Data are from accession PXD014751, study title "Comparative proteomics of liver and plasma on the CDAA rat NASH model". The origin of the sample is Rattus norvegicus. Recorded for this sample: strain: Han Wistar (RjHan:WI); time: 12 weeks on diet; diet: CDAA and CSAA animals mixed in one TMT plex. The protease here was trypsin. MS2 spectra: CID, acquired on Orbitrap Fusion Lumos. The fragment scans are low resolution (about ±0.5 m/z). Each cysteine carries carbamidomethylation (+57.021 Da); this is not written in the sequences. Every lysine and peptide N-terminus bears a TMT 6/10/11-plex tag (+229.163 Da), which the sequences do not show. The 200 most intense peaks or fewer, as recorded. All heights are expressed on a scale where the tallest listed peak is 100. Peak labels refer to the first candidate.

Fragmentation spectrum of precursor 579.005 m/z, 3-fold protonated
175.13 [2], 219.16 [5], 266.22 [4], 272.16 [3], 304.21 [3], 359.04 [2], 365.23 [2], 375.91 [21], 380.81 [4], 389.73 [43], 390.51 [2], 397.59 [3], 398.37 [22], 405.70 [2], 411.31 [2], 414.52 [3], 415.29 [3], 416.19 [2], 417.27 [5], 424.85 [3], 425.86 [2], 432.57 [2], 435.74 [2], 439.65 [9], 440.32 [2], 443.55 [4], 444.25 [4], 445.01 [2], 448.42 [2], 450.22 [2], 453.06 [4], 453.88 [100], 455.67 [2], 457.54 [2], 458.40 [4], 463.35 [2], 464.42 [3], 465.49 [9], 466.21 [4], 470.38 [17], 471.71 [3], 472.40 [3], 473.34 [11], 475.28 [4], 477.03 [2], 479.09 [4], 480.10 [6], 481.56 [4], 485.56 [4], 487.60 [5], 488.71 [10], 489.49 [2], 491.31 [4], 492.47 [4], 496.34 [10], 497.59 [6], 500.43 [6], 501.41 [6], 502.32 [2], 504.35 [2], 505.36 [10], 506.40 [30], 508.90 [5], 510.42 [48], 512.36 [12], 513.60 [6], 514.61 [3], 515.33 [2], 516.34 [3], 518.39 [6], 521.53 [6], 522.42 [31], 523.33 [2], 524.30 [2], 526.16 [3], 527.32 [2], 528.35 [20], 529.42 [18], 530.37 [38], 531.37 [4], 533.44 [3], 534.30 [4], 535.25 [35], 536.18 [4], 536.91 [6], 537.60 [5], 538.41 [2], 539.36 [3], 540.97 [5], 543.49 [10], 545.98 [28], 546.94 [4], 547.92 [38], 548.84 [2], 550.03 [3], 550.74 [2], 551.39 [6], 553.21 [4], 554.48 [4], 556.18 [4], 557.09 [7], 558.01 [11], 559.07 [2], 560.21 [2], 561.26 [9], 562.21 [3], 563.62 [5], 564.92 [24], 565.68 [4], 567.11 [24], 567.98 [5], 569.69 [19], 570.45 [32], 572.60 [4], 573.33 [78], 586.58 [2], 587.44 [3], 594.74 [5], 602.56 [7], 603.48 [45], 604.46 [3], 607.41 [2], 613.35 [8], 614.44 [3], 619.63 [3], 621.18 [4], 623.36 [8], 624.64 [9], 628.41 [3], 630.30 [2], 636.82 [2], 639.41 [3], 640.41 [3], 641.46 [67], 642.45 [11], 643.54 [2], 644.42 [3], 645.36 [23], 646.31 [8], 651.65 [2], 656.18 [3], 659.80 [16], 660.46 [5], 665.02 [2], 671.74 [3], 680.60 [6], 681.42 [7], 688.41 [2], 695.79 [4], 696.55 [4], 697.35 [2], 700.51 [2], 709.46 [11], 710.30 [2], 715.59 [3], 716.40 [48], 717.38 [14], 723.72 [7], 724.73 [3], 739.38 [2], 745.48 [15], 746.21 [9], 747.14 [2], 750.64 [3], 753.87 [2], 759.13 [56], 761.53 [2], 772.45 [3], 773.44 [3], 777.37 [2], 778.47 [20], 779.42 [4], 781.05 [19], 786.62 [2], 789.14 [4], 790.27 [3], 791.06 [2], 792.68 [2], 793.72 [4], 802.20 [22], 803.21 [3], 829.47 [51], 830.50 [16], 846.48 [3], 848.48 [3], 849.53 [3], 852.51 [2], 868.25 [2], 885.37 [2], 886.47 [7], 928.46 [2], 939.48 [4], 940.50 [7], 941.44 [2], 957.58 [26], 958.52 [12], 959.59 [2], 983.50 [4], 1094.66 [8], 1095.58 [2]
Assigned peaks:
y1 175.13
y2 304.21
y3 417.27
y4 530.37
y5 645.36
y7 829.47
y8 957.58
y9 1094.66
y9^2+ 547.92
b3 528.35
b4 641.46
b5 778.47
b5^2+ 389.73
b6^2+ 453.88
b7^2+ 510.42
b8^2+ 545.98
b9^2+ 603.48
b10^2+ 659.80
b12^2+ 781.05
y4-18 512.36
y8-18^2+ 470.38
y6 or b11^2+ 716.40
prec-18^3+ 573.33
y4 isotope 531.37
b4 isotope 642.45
y5 isotope 646.31
b5 isotope 779.42
y7 isotope 830.50
y8 isotope 958.52
y9 isotope 1095.58
Peptide matches:
* GQLLHQLADLIER (confidence 0.99)
Formula: C74[13C]4H132N21[15N]O22; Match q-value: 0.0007; From protein: Retinaldehyde dehydrogenase 3 (Aldh1a3, Q8K4D8); Protein positions: 97-109; Residues the ladder does not order: G1-L3